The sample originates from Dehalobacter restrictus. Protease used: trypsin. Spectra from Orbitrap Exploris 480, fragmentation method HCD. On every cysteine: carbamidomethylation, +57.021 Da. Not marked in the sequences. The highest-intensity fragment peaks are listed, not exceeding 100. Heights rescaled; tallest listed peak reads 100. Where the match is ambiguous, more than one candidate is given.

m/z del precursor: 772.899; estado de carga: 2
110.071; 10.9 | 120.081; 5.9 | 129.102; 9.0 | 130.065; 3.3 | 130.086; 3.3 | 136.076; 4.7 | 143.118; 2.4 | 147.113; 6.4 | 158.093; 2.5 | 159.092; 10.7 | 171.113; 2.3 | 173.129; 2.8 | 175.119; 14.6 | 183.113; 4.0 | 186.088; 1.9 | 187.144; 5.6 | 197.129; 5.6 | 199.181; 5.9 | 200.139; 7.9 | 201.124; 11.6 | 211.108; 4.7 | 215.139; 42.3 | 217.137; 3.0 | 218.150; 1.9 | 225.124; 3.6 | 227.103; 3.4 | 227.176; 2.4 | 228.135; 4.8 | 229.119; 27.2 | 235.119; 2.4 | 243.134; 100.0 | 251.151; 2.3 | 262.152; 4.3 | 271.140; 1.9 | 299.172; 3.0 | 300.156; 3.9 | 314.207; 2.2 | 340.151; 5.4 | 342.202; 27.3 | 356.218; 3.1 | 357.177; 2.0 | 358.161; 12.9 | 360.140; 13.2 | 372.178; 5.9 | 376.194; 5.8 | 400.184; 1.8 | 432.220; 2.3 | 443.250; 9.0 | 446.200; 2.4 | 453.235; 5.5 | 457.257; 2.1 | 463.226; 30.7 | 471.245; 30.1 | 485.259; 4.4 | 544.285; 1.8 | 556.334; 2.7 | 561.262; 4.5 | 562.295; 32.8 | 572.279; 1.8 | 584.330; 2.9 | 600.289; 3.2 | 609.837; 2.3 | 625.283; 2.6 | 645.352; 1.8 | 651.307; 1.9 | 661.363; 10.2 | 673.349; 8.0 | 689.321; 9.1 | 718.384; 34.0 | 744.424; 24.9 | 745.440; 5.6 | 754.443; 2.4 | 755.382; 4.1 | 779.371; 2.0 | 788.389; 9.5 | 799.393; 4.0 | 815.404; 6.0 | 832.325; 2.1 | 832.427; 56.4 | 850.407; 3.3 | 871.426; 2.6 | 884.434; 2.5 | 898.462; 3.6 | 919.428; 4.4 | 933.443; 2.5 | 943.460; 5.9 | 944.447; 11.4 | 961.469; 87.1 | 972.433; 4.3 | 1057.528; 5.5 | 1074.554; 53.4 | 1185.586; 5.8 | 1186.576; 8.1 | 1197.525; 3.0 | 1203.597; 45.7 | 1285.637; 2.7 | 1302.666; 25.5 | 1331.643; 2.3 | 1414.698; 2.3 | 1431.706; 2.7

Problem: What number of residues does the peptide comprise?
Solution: 14 amino acid residues.

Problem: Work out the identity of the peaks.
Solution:
  175.119 y_1
  262.152 y_2
  376.194 y_3
  463.226 y_4
  562.295 y_5
  661.363 y_6
  718.384 y_7
  832.427 y_8
  961.469 y_9
  1074.554 y_10
  1203.597 y_11
  1302.666 y_12
  1431.706 y_13
  243.134 b_2
  342.202 b_3
  471.245 b_4
  584.330 b_5
  884.434 b_8
  158.093 y_1-NH3
  446.200 y_4-NH3
  544.285 y_5-H2O
  815.404 y_8-NH3
  943.460 y_9-H2O
  944.447 y_9-NH3
  1057.528 y_10-NH3
  1185.586 y_11-H2O
  1186.576 y_11-NH3
  1285.637 y_12-NH3
  225.124 b_2-H2O
  453.235 b_4-H2O
  215.139 a_2
  314.207 a_3
  443.250 a_4
  556.334 a_5
  201.124 int EV-CO
  211.108 int EV-H2O
  229.119 int EV
  271.140 int NGV
  340.151 int EVE-H2O
  357.177 int IEN
  358.161 int EVE
  372.178 int EIE
  400.184 int ENGV

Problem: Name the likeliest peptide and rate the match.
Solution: IEVEIENGVVSNSR (near certain)

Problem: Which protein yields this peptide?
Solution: Nickel-dependent hydrogenase large subunit (GQ588_03000, A0A857DEJ3), residues 20 to 33.

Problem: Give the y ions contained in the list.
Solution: y1, y2, y3, y4, y5, y6, y7, y8, y9, y10, y11, y12 and y13.

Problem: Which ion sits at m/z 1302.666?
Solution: The peak at m/z 1302.666 is the ion y_12, which here means the last 12 residues (VEIENGVVSNSR), charge 1+.

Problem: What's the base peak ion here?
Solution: Peak m/z 243.134 -> b_2: the first 2 residues (IE), charge 1+.